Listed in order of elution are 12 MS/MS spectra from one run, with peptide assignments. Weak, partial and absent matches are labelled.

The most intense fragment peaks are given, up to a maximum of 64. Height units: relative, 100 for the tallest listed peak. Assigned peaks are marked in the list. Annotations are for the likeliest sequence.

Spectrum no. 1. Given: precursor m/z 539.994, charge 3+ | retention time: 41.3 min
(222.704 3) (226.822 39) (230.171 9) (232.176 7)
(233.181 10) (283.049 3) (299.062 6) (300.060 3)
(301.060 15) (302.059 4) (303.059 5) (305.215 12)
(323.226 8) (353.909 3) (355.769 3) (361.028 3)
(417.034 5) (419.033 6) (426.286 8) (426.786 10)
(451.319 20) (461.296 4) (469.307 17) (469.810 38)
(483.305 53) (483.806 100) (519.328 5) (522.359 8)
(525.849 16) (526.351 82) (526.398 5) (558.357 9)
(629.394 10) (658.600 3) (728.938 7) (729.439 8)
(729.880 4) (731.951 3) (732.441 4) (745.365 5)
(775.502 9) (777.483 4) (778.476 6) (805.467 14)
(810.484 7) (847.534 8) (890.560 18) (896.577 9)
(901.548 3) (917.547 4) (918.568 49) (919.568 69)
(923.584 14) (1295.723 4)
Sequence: no peptide assigned

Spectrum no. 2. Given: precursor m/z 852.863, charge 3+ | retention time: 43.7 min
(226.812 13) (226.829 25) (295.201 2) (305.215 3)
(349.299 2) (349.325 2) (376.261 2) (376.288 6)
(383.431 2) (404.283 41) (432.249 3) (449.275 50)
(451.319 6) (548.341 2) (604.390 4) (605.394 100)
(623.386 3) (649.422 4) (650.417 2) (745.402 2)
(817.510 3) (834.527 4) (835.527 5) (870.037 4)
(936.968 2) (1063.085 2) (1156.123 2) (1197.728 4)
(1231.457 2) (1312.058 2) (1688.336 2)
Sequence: not identified

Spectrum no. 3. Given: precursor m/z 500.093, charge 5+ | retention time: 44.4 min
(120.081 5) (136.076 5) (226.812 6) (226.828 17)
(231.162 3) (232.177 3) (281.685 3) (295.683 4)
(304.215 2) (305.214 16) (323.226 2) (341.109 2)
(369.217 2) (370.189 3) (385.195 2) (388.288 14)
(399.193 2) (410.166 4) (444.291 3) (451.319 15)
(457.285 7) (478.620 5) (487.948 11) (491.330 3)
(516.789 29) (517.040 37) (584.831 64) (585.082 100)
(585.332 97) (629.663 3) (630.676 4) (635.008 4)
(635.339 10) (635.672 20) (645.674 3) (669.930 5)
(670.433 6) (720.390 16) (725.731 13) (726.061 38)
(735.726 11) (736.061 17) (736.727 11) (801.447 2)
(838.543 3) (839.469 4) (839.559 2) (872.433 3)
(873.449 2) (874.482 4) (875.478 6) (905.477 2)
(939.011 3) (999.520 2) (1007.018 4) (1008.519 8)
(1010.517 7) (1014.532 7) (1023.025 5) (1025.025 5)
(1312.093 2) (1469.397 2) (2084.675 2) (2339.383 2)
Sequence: unknown

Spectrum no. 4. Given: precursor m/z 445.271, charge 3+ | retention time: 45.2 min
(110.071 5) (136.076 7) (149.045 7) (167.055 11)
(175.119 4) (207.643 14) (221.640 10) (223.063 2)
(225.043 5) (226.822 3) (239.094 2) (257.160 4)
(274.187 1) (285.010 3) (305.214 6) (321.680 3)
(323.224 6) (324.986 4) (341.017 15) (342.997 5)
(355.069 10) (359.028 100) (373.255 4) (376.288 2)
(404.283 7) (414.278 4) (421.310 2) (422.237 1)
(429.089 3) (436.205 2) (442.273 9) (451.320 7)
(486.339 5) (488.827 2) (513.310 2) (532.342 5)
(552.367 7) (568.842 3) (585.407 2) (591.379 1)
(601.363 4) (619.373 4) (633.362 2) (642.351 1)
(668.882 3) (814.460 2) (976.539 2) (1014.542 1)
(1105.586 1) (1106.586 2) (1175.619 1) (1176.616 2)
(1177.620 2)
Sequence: no reliable match

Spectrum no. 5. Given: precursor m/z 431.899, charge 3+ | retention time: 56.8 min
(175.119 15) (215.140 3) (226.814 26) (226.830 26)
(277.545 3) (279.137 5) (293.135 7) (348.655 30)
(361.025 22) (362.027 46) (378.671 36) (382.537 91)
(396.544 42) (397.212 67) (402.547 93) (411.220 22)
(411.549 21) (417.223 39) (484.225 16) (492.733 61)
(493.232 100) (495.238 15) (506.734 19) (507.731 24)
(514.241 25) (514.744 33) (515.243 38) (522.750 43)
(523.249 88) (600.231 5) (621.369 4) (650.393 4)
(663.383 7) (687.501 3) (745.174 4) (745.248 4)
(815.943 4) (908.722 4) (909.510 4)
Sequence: unknown

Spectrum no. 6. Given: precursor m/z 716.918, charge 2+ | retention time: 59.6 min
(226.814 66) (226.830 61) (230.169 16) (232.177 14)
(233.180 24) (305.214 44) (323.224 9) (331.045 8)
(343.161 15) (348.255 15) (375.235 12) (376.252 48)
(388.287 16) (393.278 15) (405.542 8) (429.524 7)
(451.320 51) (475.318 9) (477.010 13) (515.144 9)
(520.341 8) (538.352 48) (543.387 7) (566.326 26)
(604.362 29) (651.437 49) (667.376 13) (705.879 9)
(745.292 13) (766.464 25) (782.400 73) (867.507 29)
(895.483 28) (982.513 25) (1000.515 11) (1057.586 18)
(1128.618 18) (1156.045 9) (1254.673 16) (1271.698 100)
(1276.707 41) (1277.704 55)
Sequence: none found

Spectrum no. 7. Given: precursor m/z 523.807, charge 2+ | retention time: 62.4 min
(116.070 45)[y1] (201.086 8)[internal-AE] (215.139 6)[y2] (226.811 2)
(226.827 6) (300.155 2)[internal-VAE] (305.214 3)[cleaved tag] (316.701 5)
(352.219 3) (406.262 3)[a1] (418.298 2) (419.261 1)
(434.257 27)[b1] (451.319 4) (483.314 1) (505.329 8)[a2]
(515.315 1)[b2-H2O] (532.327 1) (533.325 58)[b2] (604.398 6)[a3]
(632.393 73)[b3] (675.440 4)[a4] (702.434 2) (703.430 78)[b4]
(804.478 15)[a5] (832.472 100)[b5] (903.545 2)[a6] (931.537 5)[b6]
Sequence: [TMTpro]-EVVAEVP
Confidence: very likely, 90%
Runners-up: none close
Monoisotopic mass: 1045.5980 Da
Protein match: 3-methyl-2-oxobutanoate dehydrogenase (2-methylpropanoyl-transferring) (Bd0974, Q6MP89)
Location: 345-351
Order taken from the database: none

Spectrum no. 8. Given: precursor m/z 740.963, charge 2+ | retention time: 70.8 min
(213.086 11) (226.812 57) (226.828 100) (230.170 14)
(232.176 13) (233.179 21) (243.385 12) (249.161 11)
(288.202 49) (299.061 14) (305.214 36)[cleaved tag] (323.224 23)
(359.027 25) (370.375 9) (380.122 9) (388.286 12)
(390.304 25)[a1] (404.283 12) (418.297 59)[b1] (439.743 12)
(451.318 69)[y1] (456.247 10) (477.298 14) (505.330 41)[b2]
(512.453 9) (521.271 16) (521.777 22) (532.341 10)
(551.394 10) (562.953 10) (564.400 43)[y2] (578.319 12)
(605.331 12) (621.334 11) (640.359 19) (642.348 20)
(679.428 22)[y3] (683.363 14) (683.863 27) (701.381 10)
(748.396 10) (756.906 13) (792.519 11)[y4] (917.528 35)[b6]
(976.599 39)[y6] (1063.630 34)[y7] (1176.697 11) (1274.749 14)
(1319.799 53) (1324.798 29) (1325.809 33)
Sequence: [TMTpro]-ISPSLDLK[TMTpro]
Confidence: very likely, 85%
Runners-up: none close
Monoisotopic mass: 1479.9158 Da
Protein match: Probable lipid II flippase MurJ (mviN, Q6MKS3)
Location: 213-220
Order taken from the database: P3-S4

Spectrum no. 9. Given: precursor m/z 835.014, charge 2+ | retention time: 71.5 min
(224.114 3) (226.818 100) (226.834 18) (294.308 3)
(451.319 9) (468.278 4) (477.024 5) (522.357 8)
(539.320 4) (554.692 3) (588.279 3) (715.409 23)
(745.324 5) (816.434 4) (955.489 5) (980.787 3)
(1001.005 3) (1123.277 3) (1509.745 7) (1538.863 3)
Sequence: no confident match

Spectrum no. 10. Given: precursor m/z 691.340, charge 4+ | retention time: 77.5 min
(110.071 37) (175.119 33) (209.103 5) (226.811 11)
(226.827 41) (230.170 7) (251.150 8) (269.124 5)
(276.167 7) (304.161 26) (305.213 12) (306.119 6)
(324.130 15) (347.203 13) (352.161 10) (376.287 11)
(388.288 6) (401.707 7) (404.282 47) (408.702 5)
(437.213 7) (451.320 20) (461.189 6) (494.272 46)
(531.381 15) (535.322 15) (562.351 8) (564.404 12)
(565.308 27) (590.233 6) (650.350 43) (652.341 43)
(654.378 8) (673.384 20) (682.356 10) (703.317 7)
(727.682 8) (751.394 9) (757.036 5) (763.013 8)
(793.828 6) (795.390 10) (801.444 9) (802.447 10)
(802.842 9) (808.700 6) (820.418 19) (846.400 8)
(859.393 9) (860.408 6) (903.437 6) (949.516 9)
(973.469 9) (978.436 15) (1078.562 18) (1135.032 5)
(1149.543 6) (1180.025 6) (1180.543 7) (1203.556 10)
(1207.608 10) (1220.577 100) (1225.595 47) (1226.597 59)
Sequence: not identified

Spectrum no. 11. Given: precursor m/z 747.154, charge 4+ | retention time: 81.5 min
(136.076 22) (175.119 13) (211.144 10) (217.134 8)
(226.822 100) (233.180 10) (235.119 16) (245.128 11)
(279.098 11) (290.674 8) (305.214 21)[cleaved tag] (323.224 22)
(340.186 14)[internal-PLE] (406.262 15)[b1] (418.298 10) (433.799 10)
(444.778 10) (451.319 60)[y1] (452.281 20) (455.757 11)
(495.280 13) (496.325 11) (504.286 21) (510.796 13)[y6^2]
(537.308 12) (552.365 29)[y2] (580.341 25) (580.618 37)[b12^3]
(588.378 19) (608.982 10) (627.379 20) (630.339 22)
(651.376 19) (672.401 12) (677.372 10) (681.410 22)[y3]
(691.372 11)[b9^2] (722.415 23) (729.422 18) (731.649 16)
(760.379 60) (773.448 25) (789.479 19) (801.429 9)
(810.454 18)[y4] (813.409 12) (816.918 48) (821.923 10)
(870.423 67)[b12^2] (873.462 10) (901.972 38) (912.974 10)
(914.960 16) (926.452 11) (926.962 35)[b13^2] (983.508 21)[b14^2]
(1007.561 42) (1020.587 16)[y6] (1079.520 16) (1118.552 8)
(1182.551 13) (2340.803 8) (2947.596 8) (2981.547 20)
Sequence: [TMTpro]-TPWLFTHGHQDDILPLEETK[TMTpro]
Confidence: very likely, 90%
Runners-up: none close
Monoisotopic mass: 2984.5893 Da
Protein match: Serine esterase (Bd3533, Q6MHK8)
Location: 149-168
Order taken from the database: P2-H9, Q10-D12, P15-L16

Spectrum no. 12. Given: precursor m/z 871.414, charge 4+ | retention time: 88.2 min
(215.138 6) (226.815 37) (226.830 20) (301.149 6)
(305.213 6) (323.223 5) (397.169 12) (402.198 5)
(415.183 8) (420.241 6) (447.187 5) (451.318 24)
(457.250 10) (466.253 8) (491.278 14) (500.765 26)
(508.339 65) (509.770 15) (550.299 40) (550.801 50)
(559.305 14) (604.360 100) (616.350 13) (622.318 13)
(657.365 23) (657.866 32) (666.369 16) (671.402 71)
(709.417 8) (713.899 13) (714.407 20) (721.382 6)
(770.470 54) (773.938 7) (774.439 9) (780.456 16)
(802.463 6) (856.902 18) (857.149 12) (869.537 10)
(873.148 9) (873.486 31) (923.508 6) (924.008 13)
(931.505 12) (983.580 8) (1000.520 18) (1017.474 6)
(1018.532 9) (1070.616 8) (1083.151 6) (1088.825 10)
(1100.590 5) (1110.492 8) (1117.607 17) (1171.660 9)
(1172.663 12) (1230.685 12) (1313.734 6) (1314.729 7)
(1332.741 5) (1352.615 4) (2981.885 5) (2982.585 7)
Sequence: no peptide assigned

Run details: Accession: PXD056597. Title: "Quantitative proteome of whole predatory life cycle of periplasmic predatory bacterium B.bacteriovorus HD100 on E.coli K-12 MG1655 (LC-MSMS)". The biological source of the sample is Bdellovibrio bacteriovorus HD100. Sample details: strain: HD100 and K-12 MG1655; material: cell pellet; genotype: wild type; medium: Ca/HEPES buffer. Digestion: trypsin. Measurements were performed with Orbitrap Fusion Lumos as the instrument.